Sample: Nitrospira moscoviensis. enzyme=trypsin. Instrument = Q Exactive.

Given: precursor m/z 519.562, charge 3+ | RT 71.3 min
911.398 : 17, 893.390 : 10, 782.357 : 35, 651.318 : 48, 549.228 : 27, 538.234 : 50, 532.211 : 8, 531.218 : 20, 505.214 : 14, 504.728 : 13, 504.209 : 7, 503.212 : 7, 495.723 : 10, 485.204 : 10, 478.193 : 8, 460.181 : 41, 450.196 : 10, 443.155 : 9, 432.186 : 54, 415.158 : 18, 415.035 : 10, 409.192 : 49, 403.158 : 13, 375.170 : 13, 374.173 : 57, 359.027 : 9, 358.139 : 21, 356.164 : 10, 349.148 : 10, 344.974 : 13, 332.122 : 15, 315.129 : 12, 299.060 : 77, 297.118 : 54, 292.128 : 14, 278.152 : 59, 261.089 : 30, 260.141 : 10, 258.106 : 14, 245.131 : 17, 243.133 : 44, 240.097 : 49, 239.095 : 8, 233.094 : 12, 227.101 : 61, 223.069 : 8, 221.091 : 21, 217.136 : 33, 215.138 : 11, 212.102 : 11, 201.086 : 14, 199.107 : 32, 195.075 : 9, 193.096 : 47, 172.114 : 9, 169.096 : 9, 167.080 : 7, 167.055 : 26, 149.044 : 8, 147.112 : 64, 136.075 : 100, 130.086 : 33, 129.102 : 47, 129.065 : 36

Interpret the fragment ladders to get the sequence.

The precursor appears at m/z 519.562 with charge 3+; its neutral mass is 1555.664 Da.

From the C-terminus, the y series, with water plus one proton (19.018) as its origin:
y1 147.112: +128.094 = K
y2 278.152: +131.040 = M
y3 409.192: +131.040 = M
y4 538.234: +129.042 = E
y5 651.318: +113.084 = L/I
y6 782.357: +131.039 = M
y7 911.398: +129.041 = E
From the last y ion up to MH+: 645.27 = a gap (residues unknown)

From a start of one proton (1.007), the b ions read from the N-terminal end:
b2 258.106: +257.099 = possibly A + W, or C(+57.02) + P, or E + Q
b3 315.129: +57.023 = G
b4 478.193: +163.064 = Y
b5 549.228: +71.035 = A

The complement of y 911.398 lies 97.05 from b 549.228: P

So far the sequence reads <gap 257.099>GYAPEMLEMMK, with masses in place of the unread parts. I and L are not distinguished.

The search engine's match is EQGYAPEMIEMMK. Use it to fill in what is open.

257.099: EQ, 257.101 by calculation
Its calculated mass is 1555.672 Da, and the precursor gives 1555.664.

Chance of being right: 99%
Fragment matches:
129.102 → y1-H2O
130.086 → y1-NH3
136.075 → imm(Y)
147.112 → y1
169.096 → internal AP
193.096 → internal GY-CO
199.107 → internal PE-CO
215.138 → internal IE-CO
217.136 → internal MI-CO
221.091 → internal GY
227.101 → internal PE
233.094 → internal EM-CO
240.097 → b2-H2O
243.133 → internal IE
245.131 → internal MI
258.106 → b2
260.141 → y2-H2O
261.089 → internal EM
278.152 → y2
292.128 → internal GYA
297.118 → b3-H2O
315.129 → b3
349.148 → internal QGY
356.164 → internal EMI-H2O
358.139 → internal PEM
374.173 → internal EMI
409.192 → y3
450.196 → a4
460.181 → b4-H2O
478.193 → b4
495.723 → y8-H2O^2
503.212 → internal EMIE
504.728 → y8^2
505.214 → internal MIEM
531.218 → b5-H2O
538.234 → y4
549.228 → b5
651.318 → y5
782.357 → y6
893.390 → y7-H2O
911.398 → y7